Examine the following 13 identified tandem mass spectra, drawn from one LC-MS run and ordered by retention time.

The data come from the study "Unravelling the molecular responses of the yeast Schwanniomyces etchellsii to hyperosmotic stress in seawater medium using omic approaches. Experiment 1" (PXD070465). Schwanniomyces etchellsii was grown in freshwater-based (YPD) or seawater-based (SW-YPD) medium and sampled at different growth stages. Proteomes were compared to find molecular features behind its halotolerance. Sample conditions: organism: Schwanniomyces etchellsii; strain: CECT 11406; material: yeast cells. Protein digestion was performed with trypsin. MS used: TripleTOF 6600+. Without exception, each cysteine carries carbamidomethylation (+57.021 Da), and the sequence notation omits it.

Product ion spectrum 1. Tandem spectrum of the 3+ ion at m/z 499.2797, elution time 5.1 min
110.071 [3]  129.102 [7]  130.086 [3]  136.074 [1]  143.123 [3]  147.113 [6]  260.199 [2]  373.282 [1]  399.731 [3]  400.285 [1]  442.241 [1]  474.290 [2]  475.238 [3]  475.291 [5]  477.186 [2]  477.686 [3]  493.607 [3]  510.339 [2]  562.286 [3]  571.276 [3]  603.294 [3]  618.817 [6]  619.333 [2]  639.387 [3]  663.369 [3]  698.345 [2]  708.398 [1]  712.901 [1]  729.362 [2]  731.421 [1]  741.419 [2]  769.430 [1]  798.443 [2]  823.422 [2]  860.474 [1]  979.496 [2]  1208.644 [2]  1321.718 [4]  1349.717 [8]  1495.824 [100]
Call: AVDRETGKEHLIK, 0.99
Mass error: +1.2 ppm
Measured neutral mass: 1494.817 Da
Order not fixed by the main ion series: D3-R4, T6-G7
Fragment annotation:
110.071 [3][imm. H]  129.102 [7][y1-H2O]  130.086 [3][y1-NH3]  136.074 [1][unknown]  143.123 [3][unknown]  147.113 [6][y1]  260.199 [2][y2]  373.282 [1][y3]  399.731 [3][unknown]  400.285 [1][unknown]  442.241 [1][b4]  474.290 [2][unknown]  475.238 [3][unknown]  475.291 [5][unknown]  477.186 [2][unknown]  477.686 [3][unknown]  493.607 [3][prec-NH3+++]  510.339 [2][y4]  562.286 [3][b10++]  571.276 [3][b5]  603.294 [3][unknown]  618.817 [6][b11++]  619.333 [2][unknown]  639.387 [3][y5]  663.369 [3][y11++]  698.345 [2][unknown]  708.398 [1][unknown]  712.901 [1][y12++]  729.362 [2][b7]  731.421 [1][unknown]  741.419 [2][unknown]  769.430 [1][unknown]  798.443 [2][unknown]  823.422 [2][unknown]  860.474 [1][unknown]  979.496 [2][unknown]  1208.644 [2][unknown]  1321.718 [4][a12]  1349.717 [8][b12]  1495.824 [100][prec]

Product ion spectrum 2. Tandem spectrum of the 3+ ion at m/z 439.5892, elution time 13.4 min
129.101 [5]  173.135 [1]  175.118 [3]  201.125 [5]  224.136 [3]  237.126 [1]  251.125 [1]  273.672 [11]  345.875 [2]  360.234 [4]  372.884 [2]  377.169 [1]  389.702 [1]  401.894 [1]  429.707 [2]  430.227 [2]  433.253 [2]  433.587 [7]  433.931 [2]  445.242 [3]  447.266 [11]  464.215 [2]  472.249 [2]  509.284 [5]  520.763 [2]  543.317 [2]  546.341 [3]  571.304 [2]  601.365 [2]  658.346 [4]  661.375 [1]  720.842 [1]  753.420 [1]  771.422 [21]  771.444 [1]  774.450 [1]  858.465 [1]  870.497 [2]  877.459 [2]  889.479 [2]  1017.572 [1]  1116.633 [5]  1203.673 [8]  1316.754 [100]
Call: LSVKDLDVSGKR, 0.99
Mass error: -0.1 ppm
Measured neutral mass: 1315.746 Da
Order not fixed by the main ion series: G10-K11
Fragment annotation:
129.101 [5][unknown]  173.135 [1][unknown]  175.118 [3][y1]  201.125 [5][b2]  224.136 [3][y4++]  237.126 [1][unknown]  251.125 [1][unknown]  273.672 [11][y5++]  345.875 [2][unknown]  360.234 [4][y3]  372.884 [2][y10+++]  377.169 [1][unknown]  389.702 [1][unknown]  401.894 [1][y11+++]  429.707 [2][unknown]  430.227 [2][unknown]  433.253 [2][unknown]  433.587 [7][prec-H2O+++]  433.931 [2][unknown]  445.242 [3][y8++]  447.266 [11][y4]  464.215 [2][unknown]  472.249 [2][unknown]  509.284 [5][y9++]  520.763 [2][unknown]  543.317 [2][b5]  546.341 [3][y5]  571.304 [2][unknown]  601.365 [2][unknown]  658.346 [4][unknown]  661.375 [1][y6]  720.842 [1][unknown]  753.420 [1][b7-H2O]  771.422 [21][b7]  771.444 [1][unknown]  774.450 [1][y7]  858.465 [1][unknown]  870.497 [2][b8]  877.459 [2][unknown]  889.479 [2][y8]  1017.572 [1][y9]  1116.633 [5][y10]  1203.673 [8][y11]  1316.754 [100][prec]

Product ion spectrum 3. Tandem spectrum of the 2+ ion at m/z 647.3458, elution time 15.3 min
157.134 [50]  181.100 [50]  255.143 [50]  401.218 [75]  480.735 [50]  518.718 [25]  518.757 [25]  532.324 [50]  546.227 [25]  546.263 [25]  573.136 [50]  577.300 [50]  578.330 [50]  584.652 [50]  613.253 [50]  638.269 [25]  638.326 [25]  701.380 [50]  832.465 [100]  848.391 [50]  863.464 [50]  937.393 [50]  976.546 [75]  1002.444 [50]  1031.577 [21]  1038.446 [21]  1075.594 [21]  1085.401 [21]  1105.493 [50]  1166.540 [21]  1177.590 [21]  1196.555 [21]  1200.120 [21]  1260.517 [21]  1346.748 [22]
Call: SMVLDIGSSTKR, 0.90
Mass error: +0.9 ppm
Measured neutral mass: 1292.677 Da
Order not fixed by the main ion series: S1-V3, I6-G7, S8-R12
Fragment annotation:
157.134 [50][unknown]  181.100 [50][unknown]  255.143 [50][unknown]  401.218 [75][unknown]  480.735 [50][unknown]  518.718 [25][unknown]  518.757 [25][unknown]  532.324 [50][unknown]  546.227 [25][unknown]  546.263 [25][b5]  573.136 [50][unknown]  577.300 [50][unknown]  578.330 [50][y5]  584.652 [50][unknown]  613.253 [50][unknown]  638.269 [25][unknown]  638.326 [25][unknown]  701.380 [50][unknown]  832.465 [100][unknown]  848.391 [50][unknown]  863.464 [50][y8]  937.393 [50][unknown]  976.546 [75][y9]  1002.444 [50][unknown]  1031.577 [21][unknown]  1038.446 [21][unknown]  1075.594 [21][unknown]  1085.401 [21][unknown]  1105.493 [50][unknown]  1166.540 [21][unknown]  1177.590 [21][unknown]  1196.555 [21][unknown]  1200.120 [21][unknown]  1260.517 [21][unknown]  1346.748 [22][unknown]

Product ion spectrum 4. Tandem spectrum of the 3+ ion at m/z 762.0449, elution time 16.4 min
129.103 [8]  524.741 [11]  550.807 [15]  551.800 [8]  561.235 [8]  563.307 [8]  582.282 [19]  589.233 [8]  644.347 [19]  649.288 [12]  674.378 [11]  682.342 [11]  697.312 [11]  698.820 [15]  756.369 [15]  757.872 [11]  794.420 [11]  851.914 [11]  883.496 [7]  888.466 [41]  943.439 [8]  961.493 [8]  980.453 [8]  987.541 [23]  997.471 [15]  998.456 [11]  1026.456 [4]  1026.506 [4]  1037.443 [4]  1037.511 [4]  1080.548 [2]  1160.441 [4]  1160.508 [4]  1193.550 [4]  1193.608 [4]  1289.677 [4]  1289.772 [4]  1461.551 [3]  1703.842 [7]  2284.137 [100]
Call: (-17.03)-QKDQVDGKDYHVLANNLESK, 0.90
Mass error: -0.1 ppm
Measured neutral mass: 2283.113 Da
Order not fixed by the main ion series: Q1-V5, G7-D9, L13-K20
Fragment annotation:
129.103 [8][y1-H2O]  524.741 [11][unknown]  550.807 [15][unknown]  551.800 [8][unknown]  561.235 [8][unknown]  563.307 [8][unknown]  582.282 [19][b5]  589.233 [8][unknown]  644.347 [19][y11++]  649.288 [12][b11++]  674.378 [11][unknown]  682.342 [11][unknown]  697.312 [11][b6]  698.820 [15][b12++]  756.369 [15][prec-NH3+++]  757.872 [11][unknown]  794.420 [11][y14++]  851.914 [11][y15++]  883.496 [7][unknown]  888.466 [41][y8]  943.439 [8][unknown]  961.493 [8][unknown]  980.453 [8][unknown]  987.541 [23][y9]  997.471 [15][b9]  998.456 [11][unknown]  1026.456 [4][unknown]  1026.506 [4][unknown]  1037.443 [4][unknown]  1037.511 [4][unknown]  1080.548 [2][unknown]  1160.441 [4][unknown]  1160.508 [4][b10]  1193.550 [4][unknown]  1193.608 [4][unknown]  1289.677 [4][unknown]  1289.772 [4][unknown]  1461.551 [3][unknown]  1703.842 [7][unknown]  2284.137 [100][unknown]

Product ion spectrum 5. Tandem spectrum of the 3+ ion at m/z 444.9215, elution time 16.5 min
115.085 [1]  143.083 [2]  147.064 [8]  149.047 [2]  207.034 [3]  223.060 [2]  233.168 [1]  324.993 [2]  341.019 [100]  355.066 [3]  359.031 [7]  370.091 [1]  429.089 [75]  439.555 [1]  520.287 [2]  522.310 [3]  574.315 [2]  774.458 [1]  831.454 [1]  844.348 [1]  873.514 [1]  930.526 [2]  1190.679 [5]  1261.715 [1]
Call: AAFIVDKAIQEK, 0.90
Mass error: -1.7 ppm
Measured neutral mass: 1331.743 Da
Order not fixed by the main ion series: D6-K12
Fragment annotation:
115.085 [1][a2]  143.083 [2][b2]  147.064 [8][unknown]  149.047 [2][unknown]  207.034 [3][unknown]  223.060 [2][unknown]  233.168 [1][unknown]  324.993 [2][unknown]  341.019 [100][unknown]  355.066 [3][unknown]  359.031 [7][unknown]  370.091 [1][unknown]  429.089 [75][unknown]  439.555 [1][unknown]  520.287 [2][unknown]  522.310 [3][y9++]  574.315 [2][unknown]  774.458 [1][unknown]  831.454 [1][y7]  844.348 [1][unknown]  873.514 [1][unknown]  930.526 [2][y8]  1190.679 [5][y10]  1261.715 [1][y11]

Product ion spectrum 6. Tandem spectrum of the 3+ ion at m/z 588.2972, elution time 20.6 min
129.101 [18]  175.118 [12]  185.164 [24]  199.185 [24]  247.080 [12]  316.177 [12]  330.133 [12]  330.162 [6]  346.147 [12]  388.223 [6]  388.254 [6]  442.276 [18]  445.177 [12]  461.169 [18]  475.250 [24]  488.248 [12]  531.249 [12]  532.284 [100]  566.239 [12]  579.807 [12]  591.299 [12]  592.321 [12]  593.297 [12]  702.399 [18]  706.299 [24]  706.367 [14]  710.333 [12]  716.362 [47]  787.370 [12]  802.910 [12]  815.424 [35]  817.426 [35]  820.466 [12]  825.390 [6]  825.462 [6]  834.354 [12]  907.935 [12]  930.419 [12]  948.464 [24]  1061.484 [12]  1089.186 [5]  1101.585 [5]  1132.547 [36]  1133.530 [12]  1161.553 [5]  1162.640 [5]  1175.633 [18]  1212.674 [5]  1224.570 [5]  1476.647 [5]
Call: RTETIDVMDAVGSNVR, 0.99
Mass error: +1.0 ppm
Measured neutral mass: 1761.870 Da
Order not fixed by the main ion series: R1-T4, I5-D6, G12-S13, N14-V15
Fragment annotation:
129.101 [18][unknown]  175.118 [12][y1]  185.164 [24][unknown]  199.185 [24][unknown]  247.080 [12][unknown]  316.177 [12][y6++]  330.133 [12][unknown]  330.162 [6][unknown]  346.147 [12][unknown]  388.223 [6][y3]  388.254 [6][unknown]  442.276 [18][unknown]  445.177 [12][unknown]  461.169 [18][internal DVMD]  475.250 [24][unknown]  488.248 [12][b4]  531.249 [12][b9++]  532.284 [100][y5]  566.239 [12][unknown]  579.807 [12][unknown]  591.299 [12][unknown]  592.321 [12][unknown]  593.297 [12][unknown]  702.399 [18][y7]  706.299 [24][unknown]  706.367 [14][unknown]  710.333 [12][unknown]  716.362 [47][b6]  787.370 [12][unknown]  802.910 [12][unknown]  815.424 [35][b7]  817.426 [35][y8]  820.466 [12][unknown]  825.390 [6][unknown]  825.462 [6][unknown]  834.354 [12][unknown]  907.935 [12][unknown]  930.419 [12][unknown]  948.464 [24][y9]  1061.484 [12][b9]  1089.186 [5][unknown]  1101.585 [5][unknown]  1132.547 [36][b10]  1133.530 [12][unknown]  1161.553 [5][unknown]  1162.640 [5][unknown]  1175.633 [18][unknown]  1212.674 [5][unknown]  1224.570 [5][unknown]  1476.647 [5][unknown]

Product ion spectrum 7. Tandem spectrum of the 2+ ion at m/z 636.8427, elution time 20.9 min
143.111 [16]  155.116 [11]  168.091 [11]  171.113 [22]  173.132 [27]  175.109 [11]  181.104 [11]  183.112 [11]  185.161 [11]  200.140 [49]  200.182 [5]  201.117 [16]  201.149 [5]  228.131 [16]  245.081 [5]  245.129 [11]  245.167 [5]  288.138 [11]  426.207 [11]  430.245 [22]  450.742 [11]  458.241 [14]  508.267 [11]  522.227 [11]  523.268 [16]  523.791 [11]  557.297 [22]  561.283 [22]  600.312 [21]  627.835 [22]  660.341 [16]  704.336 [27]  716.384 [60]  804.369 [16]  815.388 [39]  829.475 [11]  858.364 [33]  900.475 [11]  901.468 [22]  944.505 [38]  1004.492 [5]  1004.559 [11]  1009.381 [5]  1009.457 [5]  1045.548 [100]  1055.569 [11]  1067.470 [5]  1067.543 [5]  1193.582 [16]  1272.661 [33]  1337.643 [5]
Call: NITDIVANADVK, 0.90
Mass error: -1.0 ppm
Measured neutral mass: 1271.671 Da
Order not fixed by the main ion series: N1-I2, V6-K12
Fragment annotation:
143.111 [16][unknown]  155.116 [11][unknown]  168.091 [11][unknown]  171.113 [22][unknown]  173.132 [27][unknown]  175.109 [11][unknown]  181.104 [11][unknown]  183.112 [11][unknown]  185.161 [11][unknown]  200.140 [49][a2]  200.182 [5][unknown]  201.117 [16][unknown]  201.149 [5][unknown]  228.131 [16][b2]  245.081 [5][unknown]  245.129 [11][unknown]  245.167 [5][unknown]  288.138 [11][unknown]  426.207 [11][unknown]  430.245 [22][unknown]  450.742 [11][unknown]  458.241 [14][unknown]  508.267 [11][unknown]  522.227 [11][unknown]  523.268 [16][unknown]  523.791 [11][unknown]  557.297 [22][b5]  561.283 [22][unknown]  600.312 [21][unknown]  627.835 [22][prec-H2O++]  660.341 [16][unknown]  704.336 [27][unknown]  716.384 [60][y7]  804.369 [16][unknown]  815.388 [39][unknown]  829.475 [11][y8]  858.364 [33][unknown]  900.475 [11][unknown]  901.468 [22][unknown]  944.505 [38][y9]  1004.492 [5][unknown]  1004.559 [11][unknown]  1009.381 [5][unknown]  1009.457 [5][unknown]  1045.548 [100][y10]  1055.569 [11][unknown]  1067.470 [5][unknown]  1067.543 [5][unknown]  1193.582 [16][unknown]  1272.661 [33][unknown]  1337.643 [5][unknown]

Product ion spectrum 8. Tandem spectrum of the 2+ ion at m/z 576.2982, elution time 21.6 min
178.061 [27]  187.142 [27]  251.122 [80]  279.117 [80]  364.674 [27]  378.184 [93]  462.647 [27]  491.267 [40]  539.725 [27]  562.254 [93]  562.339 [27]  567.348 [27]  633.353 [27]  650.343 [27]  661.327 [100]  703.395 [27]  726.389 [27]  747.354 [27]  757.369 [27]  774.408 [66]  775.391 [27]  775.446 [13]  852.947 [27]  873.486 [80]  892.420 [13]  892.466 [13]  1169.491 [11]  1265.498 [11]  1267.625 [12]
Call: MFVLVTGDNR, 0.90
Mass error: +1.2 ppm
Measured neutral mass: 1150.582 Da
Order not fixed by the main ion series: M1-F2, T6-R10
Fragment annotation:
178.061 [27][unknown]  187.142 [27][unknown]  251.122 [80][a2]  279.117 [80][b2]  364.674 [27][unknown]  378.184 [93][b3]  462.647 [27][unknown]  491.267 [40][b4]  539.725 [27][unknown]  562.254 [93][y5]  562.339 [27][unknown]  567.348 [27][unknown]  633.353 [27][unknown]  650.343 [27][unknown]  661.327 [100][y6]  703.395 [27][unknown]  726.389 [27][unknown]  747.354 [27][unknown]  757.369 [27][y7-NH3]  774.408 [66][y7]  775.391 [27][unknown]  775.446 [13][unknown]  852.947 [27][unknown]  873.486 [80][y8]  892.420 [13][unknown]  892.466 [13][unknown]  1169.491 [11][unknown]  1265.498 [11][unknown]  1267.625 [12][unknown]

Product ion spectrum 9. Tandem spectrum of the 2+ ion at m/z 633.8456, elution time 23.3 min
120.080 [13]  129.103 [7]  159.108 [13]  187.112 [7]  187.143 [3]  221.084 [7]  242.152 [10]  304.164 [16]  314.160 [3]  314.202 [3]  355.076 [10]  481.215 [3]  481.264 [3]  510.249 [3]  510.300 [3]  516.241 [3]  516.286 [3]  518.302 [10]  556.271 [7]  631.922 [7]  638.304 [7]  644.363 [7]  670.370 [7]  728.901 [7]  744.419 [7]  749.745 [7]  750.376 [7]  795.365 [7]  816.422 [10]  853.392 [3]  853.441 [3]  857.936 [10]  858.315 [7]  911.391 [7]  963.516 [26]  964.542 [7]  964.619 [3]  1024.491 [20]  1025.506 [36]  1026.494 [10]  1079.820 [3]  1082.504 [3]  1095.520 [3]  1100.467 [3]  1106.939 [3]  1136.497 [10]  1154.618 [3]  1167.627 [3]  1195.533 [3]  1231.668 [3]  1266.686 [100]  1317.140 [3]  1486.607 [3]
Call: KLAGFLFADER, 0.90
Mass error: -0.1 ppm
Measured neutral mass: 1265.677 Da
Order not fixed by the main ion series: K1-L2, A3-F5, L6-D9, E10-R11
Fragment annotation:
120.080 [13][imm. F]  129.103 [7][unknown]  159.108 [13][unknown]  187.112 [7][unknown]  187.143 [3][unknown]  221.084 [7][unknown]  242.152 [10][internal LAG]  304.164 [16][y2]  314.160 [3][unknown]  314.202 [3][unknown]  355.076 [10][unknown]  481.215 [3][unknown]  481.264 [3][unknown]  510.249 [3][unknown]  510.300 [3][unknown]  516.241 [3][unknown]  516.286 [3][unknown]  518.302 [10][unknown]  556.271 [7][unknown]  631.922 [7][unknown]  638.304 [7][unknown]  644.363 [7][unknown]  670.370 [7][unknown]  728.901 [7][unknown]  744.419 [7][unknown]  749.745 [7][unknown]  750.376 [7][y6]  795.365 [7][unknown]  816.422 [10][unknown]  853.392 [3][unknown]  853.441 [3][unknown]  857.936 [10][unknown]  858.315 [7][unknown]  911.391 [7][unknown]  963.516 [26][b9]  964.542 [7][unknown]  964.619 [3][unknown]  1024.491 [20][unknown]  1025.506 [36][y9]  1026.494 [10][unknown]  1079.820 [3][unknown]  1082.504 [3][unknown]  1095.520 [3][unknown]  1100.467 [3][unknown]  1106.939 [3][unknown]  1136.497 [10][unknown]  1154.618 [3][unknown]  1167.627 [3][unknown]  1195.533 [3][unknown]  1231.668 [3][unknown]  1266.686 [100][prec]  1317.140 [3][unknown]  1486.607 [3][unknown]

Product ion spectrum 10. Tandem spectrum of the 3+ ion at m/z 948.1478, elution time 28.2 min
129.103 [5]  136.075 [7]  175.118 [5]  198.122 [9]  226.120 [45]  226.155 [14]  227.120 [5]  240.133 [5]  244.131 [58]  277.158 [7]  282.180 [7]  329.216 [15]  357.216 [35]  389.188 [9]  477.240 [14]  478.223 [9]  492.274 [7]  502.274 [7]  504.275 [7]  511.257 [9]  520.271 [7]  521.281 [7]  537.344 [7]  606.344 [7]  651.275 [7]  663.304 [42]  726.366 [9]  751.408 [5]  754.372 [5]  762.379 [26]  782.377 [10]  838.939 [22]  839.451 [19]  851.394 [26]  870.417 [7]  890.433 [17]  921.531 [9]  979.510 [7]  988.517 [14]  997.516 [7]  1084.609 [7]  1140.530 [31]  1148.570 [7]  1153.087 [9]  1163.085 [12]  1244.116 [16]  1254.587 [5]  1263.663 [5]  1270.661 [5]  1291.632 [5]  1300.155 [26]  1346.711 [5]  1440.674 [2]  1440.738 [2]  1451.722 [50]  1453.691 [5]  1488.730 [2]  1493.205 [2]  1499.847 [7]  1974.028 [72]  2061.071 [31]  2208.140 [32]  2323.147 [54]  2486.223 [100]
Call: GSVIYDFSPSLPKPTLSYQVGESSQR, 0.99
Mass error: +1.1 ppm
Measured neutral mass: 2841.422 Da
Order not fixed by the main ion series: G1-V3, P9-L11, P12-K13, P14-L16, S17-Y18, G21-E22, S23-Q25
Fragment annotation:
129.103 [5][unknown]  136.075 [7][imm. Y]  175.118 [5][y1]  198.122 [9][unknown]  226.120 [45][b3-H2O]  226.155 [14][internal PK]  227.120 [5][unknown]  240.133 [5][unknown]  244.131 [58][b3]  277.158 [7][internal IY]  282.180 [7][unknown]  329.216 [15][a4]  357.216 [35][b4]  389.188 [9][unknown]  477.240 [14][y4]  478.223 [9][unknown]  492.274 [7][unknown]  502.274 [7][b5-H2O]  504.275 [7][unknown]  511.257 [9][unknown]  520.271 [7][b5]  521.281 [7][unknown]  537.344 [7][internal PKPTL]  606.344 [7][unknown]  651.275 [7][unknown]  663.304 [42][y6]  726.366 [9][y13++]  751.408 [5][unknown]  754.372 [5][unknown]  762.379 [26][y7]  782.377 [10][b7]  838.939 [22][y15++]  839.451 [19][unknown]  851.394 [26][b8-H2O]  870.417 [7][unknown]  890.433 [17][y8]  921.531 [9][unknown]  979.510 [7][unknown]  988.517 [14][unknown]  997.516 [7][unknown]  1084.609 [7][unknown]  1140.530 [31][y10]  1148.570 [7][b11-H2O]  1153.087 [9][y21-H2O++]  1163.085 [12][unknown]  1244.116 [16][unknown]  1254.587 [5][unknown]  1263.663 [5][unknown]  1270.661 [5][unknown]  1291.632 [5][y23-NH3++]  1300.155 [26][y23++]  1346.711 [5][unknown]  1440.674 [2][unknown]  1440.738 [2][unknown]  1451.722 [50][y13]  1453.691 [5][unknown]  1488.730 [2][unknown]  1493.205 [2][unknown]  1499.847 [7][unknown]  1974.028 [72][y18]  2061.071 [31][y19]  2208.140 [32][y20]  2323.147 [54][y21]  2486.223 [100][y22]

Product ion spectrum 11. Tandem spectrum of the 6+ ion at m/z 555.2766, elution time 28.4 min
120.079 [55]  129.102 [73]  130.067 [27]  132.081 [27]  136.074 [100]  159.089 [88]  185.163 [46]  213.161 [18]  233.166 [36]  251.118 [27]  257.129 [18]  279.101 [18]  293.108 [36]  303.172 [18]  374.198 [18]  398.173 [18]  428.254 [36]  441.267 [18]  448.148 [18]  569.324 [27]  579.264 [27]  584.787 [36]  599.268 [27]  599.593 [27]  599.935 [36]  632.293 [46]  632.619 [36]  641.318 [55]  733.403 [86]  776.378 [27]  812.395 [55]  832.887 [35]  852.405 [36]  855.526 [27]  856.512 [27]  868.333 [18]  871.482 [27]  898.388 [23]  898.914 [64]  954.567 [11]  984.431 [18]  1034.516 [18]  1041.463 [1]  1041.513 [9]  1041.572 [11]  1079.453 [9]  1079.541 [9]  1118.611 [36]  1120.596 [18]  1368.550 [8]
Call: VLKPGGVFGVYEWVMTDKYDETNEEHRK, 0.90
Mass error: +2.5 ppm
Measured neutral mass: 3325.616 Da
Order not fixed by the main ion series: V1-L2, K3-G9, Y11-W13, T16-Y19, D20-T22, N23-E24, E25-K28
Fragment annotation:
120.079 [55][imm. F]  129.102 [73][y1-H2O]  130.067 [27][unknown]  132.081 [27][unknown]  136.074 [100][imm. Y]  159.089 [88][imm. W]  185.163 [46][a2]  213.161 [18][b2]  233.166 [36][unknown]  251.118 [27][unknown]  257.129 [18][unknown]  279.101 [18][unknown]  293.108 [36][unknown]  303.172 [18][unknown]  374.198 [18][unknown]  398.173 [18][unknown]  428.254 [36][b9++]  441.267 [18][unknown]  448.148 [18][unknown]  569.324 [27][y4]  579.264 [27][y9++]  584.787 [36][unknown]  599.268 [27][y14+++]  599.593 [27][unknown]  599.935 [36][unknown]  632.293 [46][y15+++]  632.619 [36][unknown]  641.318 [55][unknown]  733.403 [86][unknown]  776.378 [27][unknown]  812.395 [55][y6]  832.887 [35][y13++]  852.405 [36][unknown]  855.526 [27][unknown]  856.512 [27][unknown]  868.333 [18][unknown]  871.482 [27][unknown]  898.388 [23][y14++]  898.914 [64][unknown]  954.567 [11][b10]  984.431 [18][unknown]  1034.516 [18][unknown]  1041.463 [1][unknown]  1041.513 [9][unknown]  1041.572 [11][unknown]  1079.453 [9][unknown]  1079.541 [9][unknown]  1118.611 [36][unknown]  1120.596 [18][unknown]  1368.550 [8][unknown]

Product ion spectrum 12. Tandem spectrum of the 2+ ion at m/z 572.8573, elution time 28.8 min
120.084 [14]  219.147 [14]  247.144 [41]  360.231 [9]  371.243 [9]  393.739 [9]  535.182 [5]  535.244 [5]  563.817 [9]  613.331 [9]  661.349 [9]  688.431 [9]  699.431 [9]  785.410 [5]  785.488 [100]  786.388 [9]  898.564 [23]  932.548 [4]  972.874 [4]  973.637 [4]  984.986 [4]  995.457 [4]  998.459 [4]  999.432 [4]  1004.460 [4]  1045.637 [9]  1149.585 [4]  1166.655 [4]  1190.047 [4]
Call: VFLPTLVVTR, 0.90
Mass error: -1.3 ppm
Measured neutral mass: 1143.700 Da
Order not fixed by the main ion series: T5-R10
Fragment annotation:
120.084 [14][unknown]  219.147 [14][a2]  247.144 [41][b2]  360.231 [9][b3]  371.243 [9][unknown]  393.739 [9][unknown]  535.182 [5][unknown]  535.244 [5][unknown]  563.817 [9][unknown]  613.331 [9][unknown]  661.349 [9][unknown]  688.431 [9][y6]  699.431 [9][unknown]  785.410 [5][unknown]  785.488 [100][y7]  786.388 [9][unknown]  898.564 [23][y8]  932.548 [4][unknown]  972.874 [4][unknown]  973.637 [4][unknown]  984.986 [4][unknown]  995.457 [4][unknown]  998.459 [4][unknown]  999.432 [4][unknown]  1004.460 [4][unknown]  1045.637 [9][y9]  1149.585 [4][unknown]  1166.655 [4][unknown]  1190.047 [4][unknown]

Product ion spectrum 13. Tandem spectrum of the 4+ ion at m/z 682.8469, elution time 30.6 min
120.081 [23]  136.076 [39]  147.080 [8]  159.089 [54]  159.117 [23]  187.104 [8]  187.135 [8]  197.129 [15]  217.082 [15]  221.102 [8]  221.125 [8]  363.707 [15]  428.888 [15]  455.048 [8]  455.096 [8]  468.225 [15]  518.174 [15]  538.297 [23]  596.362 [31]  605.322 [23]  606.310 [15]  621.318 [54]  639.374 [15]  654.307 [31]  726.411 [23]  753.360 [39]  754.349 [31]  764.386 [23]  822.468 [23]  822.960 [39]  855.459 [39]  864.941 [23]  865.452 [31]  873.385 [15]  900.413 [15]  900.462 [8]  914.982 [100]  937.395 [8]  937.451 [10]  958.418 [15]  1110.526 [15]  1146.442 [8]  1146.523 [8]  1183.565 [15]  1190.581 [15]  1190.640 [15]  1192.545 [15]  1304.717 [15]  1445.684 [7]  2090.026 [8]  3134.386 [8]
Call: AATHSADVFTTVSHITAYESEHLLK, 0.90
Mass error: +3.0 ppm
Measured neutral mass: 2727.358 Da
Order not fixed by the main ion series: A1-S5, A6-V8, T10-V12, S13-I15, T16-Y18, E21-K25
Fragment annotation:
120.081 [23][imm. F]  136.076 [39][imm. Y]  147.080 [8][unknown]  159.089 [54][unknown]  159.117 [23][unknown]  187.104 [8][unknown]  187.135 [8][unknown]  197.129 [15][unknown]  217.082 [15][unknown]  221.102 [8][unknown]  221.125 [8][unknown]  363.707 [15][y6++]  428.888 [15][unknown]  455.048 [8][unknown]  455.096 [8][unknown]  468.225 [15][b5]  518.174 [15][unknown]  538.297 [23][unknown]  596.362 [31][unknown]  605.322 [23][unknown]  606.310 [15][unknown]  621.318 [54][unknown]  639.374 [15][y5]  654.307 [31][unknown]  726.411 [23][y6]  753.360 [39][b8]  754.349 [31][unknown]  764.386 [23][y13++]  822.468 [23][unknown]  822.960 [39][unknown]  855.459 [39][y7]  864.941 [23][unknown]  865.452 [31][unknown]  873.385 [15][unknown]  900.413 [15][b9]  900.462 [8][unknown]  914.982 [100][y16++]  937.395 [8][unknown]  937.451 [10][b18++]  958.418 [15][unknown]  1110.526 [15][unknown]  1146.442 [8][unknown]  1146.523 [8][unknown]  1183.565 [15][b12-H2O]  1190.581 [15][y10]  1190.640 [15][unknown]  1192.545 [15][unknown]  1304.717 [15][unknown]  1445.684 [7][unknown]  2090.026 [8][unknown]  3134.386 [8][unknown]